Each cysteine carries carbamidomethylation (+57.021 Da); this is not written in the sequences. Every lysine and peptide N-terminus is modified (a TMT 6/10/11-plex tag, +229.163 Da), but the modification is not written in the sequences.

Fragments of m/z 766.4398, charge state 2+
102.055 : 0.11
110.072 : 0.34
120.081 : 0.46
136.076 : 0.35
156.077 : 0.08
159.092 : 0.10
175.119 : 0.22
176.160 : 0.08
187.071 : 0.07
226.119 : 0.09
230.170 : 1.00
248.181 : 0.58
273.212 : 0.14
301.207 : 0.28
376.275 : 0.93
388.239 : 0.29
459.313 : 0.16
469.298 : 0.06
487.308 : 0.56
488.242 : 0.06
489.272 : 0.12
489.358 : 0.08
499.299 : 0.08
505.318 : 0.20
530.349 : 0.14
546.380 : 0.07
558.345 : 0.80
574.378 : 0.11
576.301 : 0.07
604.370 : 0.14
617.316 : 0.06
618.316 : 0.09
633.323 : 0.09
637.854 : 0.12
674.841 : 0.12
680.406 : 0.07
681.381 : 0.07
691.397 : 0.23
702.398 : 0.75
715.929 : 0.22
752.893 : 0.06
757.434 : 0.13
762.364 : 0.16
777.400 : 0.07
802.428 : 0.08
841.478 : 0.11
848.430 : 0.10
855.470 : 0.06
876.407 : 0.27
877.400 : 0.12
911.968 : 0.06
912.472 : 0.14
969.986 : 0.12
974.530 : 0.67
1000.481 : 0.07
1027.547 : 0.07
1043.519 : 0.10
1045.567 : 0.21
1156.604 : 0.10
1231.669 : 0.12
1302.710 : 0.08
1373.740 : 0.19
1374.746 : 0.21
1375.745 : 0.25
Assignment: ASVAPWWEK
Assignment confidence: 0.99
Lower-ranked matches: none close
Modified residues: only the fixed ones | Formula: C68[13C]8H112N14[15N]2O17 | Precursor mass error: +3.3 ppm | Specificity: one end was not made by the enzyme | Order not fixed by the main ion series: P5-W6
Peak identities:
102.055 : 0.11 = E immonium
110.072 : 0.34 = unknown
120.081 : 0.46 = unknown
136.076 : 0.35 = unknown
156.077 : 0.08 = unknown
159.092 : 0.10 = W immonium
175.119 : 0.22 = unknown
176.160 : 0.08 = unknown
187.071 : 0.07 = unknown
226.119 : 0.09 = unknown
230.170 : 1.00 = intact tag
248.181 : 0.58 = unknown
273.212 : 0.14 = a_1
301.207 : 0.28 = b_1
376.275 : 0.93 = y_1
388.239 : 0.29 = b_2
459.313 : 0.16 = a_3
469.298 : 0.06 = b_3-H2O
487.308 : 0.56 = b_3
488.242 : 0.06 = unknown
489.272 : 0.12 = unknown
489.358 : 0.08 = unknown
499.299 : 0.08 = unknown
505.318 : 0.20 = y_2
530.349 : 0.14 = a_4
546.380 : 0.07 = unknown
558.345 : 0.80 = b_4
574.378 : 0.11 = unknown
576.301 : 0.07 = unknown
604.370 : 0.14 = unknown
617.316 : 0.06 = unknown
618.316 : 0.09 = unknown
633.323 : 0.09 = unknown
637.854 : 0.12 = unknown
674.841 : 0.12 = unknown
680.406 : 0.07 = unknown
681.381 : 0.07 = unknown
691.397 : 0.23 = y_3
702.398 : 0.75 = unknown
715.929 : 0.22 = unknown
752.893 : 0.06 = unknown
757.434 : 0.13 = parent-H2O++
762.364 : 0.16 = unknown
777.400 : 0.07 = unknown
802.428 : 0.08 = unknown
841.478 : 0.11 = b_6
848.430 : 0.10 = unknown
855.470 : 0.06 = unknown
876.407 : 0.27 = unknown
877.400 : 0.12 = unknown
911.968 : 0.06 = unknown
912.472 : 0.14 = unknown
969.986 : 0.12 = unknown
974.530 : 0.67 = y_5
1000.481 : 0.07 = unknown
1027.547 : 0.07 = b_7
1043.519 : 0.10 = unknown
1045.567 : 0.21 = y_6
1156.604 : 0.10 = b_8
1231.669 : 0.12 = y_8
1302.710 : 0.08 = unknown
1373.740 : 0.19 = unknown
1374.746 : 0.21 = unknown
1375.745 : 0.25 = unknown

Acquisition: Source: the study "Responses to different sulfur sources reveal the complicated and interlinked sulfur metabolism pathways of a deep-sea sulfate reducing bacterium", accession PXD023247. Origin (species): Oceanidesulfovibrio marinus. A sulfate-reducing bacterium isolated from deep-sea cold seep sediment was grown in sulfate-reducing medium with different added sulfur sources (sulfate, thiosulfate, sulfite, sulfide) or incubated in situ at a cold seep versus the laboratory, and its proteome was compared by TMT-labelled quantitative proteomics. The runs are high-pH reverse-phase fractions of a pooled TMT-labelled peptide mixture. Recorded for this sample: run type: fraction series; strain: CS1; material: cells. Cleavage enzyme: trypsin. Spectra were recorded on Q Exactive Plus using HCD fragmentation.